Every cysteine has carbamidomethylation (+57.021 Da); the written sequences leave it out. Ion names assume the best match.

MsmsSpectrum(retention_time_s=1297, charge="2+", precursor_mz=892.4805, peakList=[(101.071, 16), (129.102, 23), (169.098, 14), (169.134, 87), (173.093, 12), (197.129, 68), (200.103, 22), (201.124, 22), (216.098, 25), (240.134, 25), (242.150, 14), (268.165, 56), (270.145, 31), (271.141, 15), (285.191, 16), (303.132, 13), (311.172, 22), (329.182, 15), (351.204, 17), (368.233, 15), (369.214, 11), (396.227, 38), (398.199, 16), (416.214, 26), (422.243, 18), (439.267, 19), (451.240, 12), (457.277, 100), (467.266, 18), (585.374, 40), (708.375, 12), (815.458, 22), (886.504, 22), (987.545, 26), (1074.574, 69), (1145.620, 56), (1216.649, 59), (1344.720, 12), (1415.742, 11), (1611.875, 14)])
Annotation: 457.28 y5, 585.37 y6, 815.46 y8, 886.50 y9, 987.55 y10, 1074.57 y11, 1145.62 y12, 1216.65 y13, 1344.72 y14, 1415.74 y15, 708.38 y15(2+), 1611.88 y17, 173.09 b2, 270.15 b3, 369.21 b4, 129.10 y1-H2O, 201.12 y2-NH3, 351.20 b4-H2O, 422.24 b5-H2O, 242.15 a3, 169.10 AP internal, 169.13 PV-CO internal, 197.13 PV internal, 200.10 AQ internal, 240.13 PAA internal, 268.17 APV internal, 271.14 AQA internal, 311.17 PAAA internal, 368.23 KPAA internal, 396.23 PVAQ internal, 467.27 PVAQA internal, 101.07 immonium Q
Assignment: TAPVAQAASTATEKPAAAK
Conf.: 0.99
Modified residues: none
Chemical formula: C76H130N22O27
Monoisotopic mass: 1782.9476 Da
Matched intensity: 87%
Bond coverage: 12 of 18
Species: Mus musculus
Termini: one end was not made by the enzyme
Order not shown by the fragments: T1-A2, T12-E13, P15-K19

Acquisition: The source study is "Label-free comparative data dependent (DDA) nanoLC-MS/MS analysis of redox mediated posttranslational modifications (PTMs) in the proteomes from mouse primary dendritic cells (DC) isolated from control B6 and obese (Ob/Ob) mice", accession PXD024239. The specimen is from Mus musculus. The protease used was trypsin. Mass spectrometer: Q Exactive HF.